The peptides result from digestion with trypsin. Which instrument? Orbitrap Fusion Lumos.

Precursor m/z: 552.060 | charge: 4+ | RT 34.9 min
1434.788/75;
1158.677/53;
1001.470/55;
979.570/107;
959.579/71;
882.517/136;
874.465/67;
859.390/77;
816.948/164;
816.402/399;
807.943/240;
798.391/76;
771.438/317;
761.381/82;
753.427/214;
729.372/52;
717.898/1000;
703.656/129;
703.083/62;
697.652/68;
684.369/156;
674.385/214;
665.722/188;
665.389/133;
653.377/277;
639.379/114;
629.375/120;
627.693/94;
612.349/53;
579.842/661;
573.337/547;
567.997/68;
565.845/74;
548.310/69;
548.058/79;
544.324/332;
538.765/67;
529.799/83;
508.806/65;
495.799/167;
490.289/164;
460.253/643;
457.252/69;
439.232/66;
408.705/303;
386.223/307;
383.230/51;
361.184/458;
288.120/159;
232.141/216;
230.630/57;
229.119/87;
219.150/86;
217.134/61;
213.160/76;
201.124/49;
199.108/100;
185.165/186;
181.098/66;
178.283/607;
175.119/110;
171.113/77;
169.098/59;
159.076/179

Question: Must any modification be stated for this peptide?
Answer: None to report.

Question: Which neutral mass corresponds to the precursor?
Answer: Subtract 1.00728 from the m/z and multiply the result by 4: 2204.211 Da.

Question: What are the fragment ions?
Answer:
169.098 → b2
171.113 → internal-LG
175.119 → y1
181.098 → y3 2+
185.165 → internal-LV-CO
199.108 → internal-PT
201.124 → internal-VE-CO
213.160 → internal-LV
229.119 → internal-VE
230.630 → y4 2+
232.141 → y2
361.184 → y3
383.230 → b4
386.223 → y7 2+
460.253 → y4
544.324 → b10 2+
573.337 → y5
579.842 → b11 2+
653.377 → b12 2+
674.385 → y6
717.898 → b13 2+
753.427 → y7-H2O
771.438 → y7
807.943 → b15-H2O 2+
816.948 → b15 2+
959.579 → b9
1158.677 → b11
1434.788 → b13

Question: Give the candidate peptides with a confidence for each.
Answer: APTLHRLGIQAFEPTLVEGR
Confidence: near certain